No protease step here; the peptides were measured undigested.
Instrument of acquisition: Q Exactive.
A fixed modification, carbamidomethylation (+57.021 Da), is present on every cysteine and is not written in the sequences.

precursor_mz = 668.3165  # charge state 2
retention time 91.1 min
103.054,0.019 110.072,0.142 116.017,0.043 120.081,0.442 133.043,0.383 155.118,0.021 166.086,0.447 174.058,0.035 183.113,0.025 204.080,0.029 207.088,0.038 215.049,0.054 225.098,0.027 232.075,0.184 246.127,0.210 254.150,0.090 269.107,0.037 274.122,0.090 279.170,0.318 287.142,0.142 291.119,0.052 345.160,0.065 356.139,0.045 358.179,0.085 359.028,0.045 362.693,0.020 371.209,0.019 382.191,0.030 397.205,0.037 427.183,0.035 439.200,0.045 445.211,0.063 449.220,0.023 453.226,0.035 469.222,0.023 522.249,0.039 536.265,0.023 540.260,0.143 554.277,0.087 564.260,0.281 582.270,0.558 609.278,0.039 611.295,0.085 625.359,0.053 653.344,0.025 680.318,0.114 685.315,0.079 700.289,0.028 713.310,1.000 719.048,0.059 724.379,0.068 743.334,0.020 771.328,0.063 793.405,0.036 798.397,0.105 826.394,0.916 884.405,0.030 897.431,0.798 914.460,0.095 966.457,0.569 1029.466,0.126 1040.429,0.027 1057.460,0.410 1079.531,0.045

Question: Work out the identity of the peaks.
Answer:
y1 +F 166.086
y2 +L 279.170
y3 +C 439.200
b1 +(+42.01)-M 174.058
b2 +I 287.142
b3 +A 358.179
b4 +S 445.211
b5 +H 582.270
b6 +M 713.310
b7 +I 826.394
b8 +A 897.431
b8^2+ 449.220
b9 +C 1057.460
b5-18 564.260
a5 554.277
a6 685.315
a7 798.397
a9 1029.466
AC-28 internal 204.080
SH-18 internal 207.088
SH internal 225.098
AC internal 232.075
CL-28 internal 246.127
HM internal 269.107
CL internal 274.122
IAC internal 345.160
SHM internal 356.139
HMI internal 382.191
HMIA internal 453.226
SHMI internal 469.222
H immonium 110.072
F immonium 120.081
C(cam) immonium 133.043

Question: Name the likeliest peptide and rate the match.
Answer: (+42.01)-MIASHMIACLF (prob. 0.99)

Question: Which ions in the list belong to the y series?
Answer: y1, y2 and y3.